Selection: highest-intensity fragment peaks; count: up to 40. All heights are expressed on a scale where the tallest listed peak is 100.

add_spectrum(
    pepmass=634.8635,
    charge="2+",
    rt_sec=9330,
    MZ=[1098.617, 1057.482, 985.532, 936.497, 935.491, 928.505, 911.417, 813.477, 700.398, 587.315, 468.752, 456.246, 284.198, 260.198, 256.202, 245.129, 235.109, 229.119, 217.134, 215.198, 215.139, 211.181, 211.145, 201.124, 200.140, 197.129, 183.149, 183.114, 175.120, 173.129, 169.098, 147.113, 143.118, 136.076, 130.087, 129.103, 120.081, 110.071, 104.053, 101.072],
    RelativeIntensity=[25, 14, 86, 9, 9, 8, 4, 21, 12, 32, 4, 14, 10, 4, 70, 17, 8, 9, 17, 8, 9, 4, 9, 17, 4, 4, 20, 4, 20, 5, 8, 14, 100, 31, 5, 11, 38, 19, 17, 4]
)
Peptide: [Carbamidomethyl]-LLGDLLPESVR - strong, 85%
Modifications: carbamidomethylation on the N-terminus
Chemical formula: C56H97N15O18
Share of listed intensity explained: 62%
Backbone bonds with an ion: 7 of 10
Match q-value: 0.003
Precursor neutral mass: 1267.712 Da
Residues the ladder does not order: P7-V10
Annotation: 143.118 is a1, 985.532 is y9, 256.202 is a2, 587.315 is y5, 1098.617 is y10, 813.477 is y7, 183.149 is internal LP-28, 175.120 is y1, 201.124 is internal DL-28, 456.246 is b4, 700.398 is y6, 284.198 is b2, 211.145 is internal LP, 229.119 is internal DL, 928.505 is y8

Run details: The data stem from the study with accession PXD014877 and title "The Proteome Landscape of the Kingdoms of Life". The sample: organism: Gallus gallus; fraction: high-pH fraction 7. The proteins were cleaved with trypsin. Fragmentation was carried out by HCD, with Q Exactive as the instrument.